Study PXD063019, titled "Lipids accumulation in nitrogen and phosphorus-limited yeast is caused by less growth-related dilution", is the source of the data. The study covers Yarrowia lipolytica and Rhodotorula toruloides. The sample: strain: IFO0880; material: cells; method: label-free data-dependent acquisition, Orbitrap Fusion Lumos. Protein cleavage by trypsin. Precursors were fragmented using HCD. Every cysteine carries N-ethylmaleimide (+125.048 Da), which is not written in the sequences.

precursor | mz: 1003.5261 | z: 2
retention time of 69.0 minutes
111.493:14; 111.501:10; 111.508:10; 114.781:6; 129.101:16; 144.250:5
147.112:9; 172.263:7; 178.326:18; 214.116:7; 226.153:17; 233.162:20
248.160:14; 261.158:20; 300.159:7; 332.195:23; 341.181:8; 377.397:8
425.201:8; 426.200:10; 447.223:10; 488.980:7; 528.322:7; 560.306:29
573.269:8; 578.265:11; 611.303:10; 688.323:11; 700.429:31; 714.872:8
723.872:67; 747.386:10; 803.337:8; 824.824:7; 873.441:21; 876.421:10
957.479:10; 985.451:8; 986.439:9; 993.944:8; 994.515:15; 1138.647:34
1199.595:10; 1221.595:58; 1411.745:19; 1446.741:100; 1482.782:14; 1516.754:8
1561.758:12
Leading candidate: FLALDPKPTFEGAELETK
Confidence: 99%
Chemical formula: C93H144N20O29 | Monoisotopic mass: 2005.0408 Da | Mass error: -1.6 ppm | Cleavages seen: 10 of 17 | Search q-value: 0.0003 | Neutral mass: 2005.038 Da | Order taken from the database: F1-L2, P6-K7, P8-F10, G12-E14, L15-E16
Interpreted peaks: 129.101: y1-H2O, 147.112: y1, 226.153: int(PK), 233.162: a2, 248.160: y2, 261.158: b2, 332.195: b3, 341.181: int(DPK), 560.306: b5, 611.303: y11++, 714.872: y13-H2O++, 723.872: y13++, 747.386: y7, 873.441: y16++, 876.421: y8, 994.515: parent-H2O++, 1221.595: y11, 1446.741: y13, 1516.754: b14, 1561.758: y14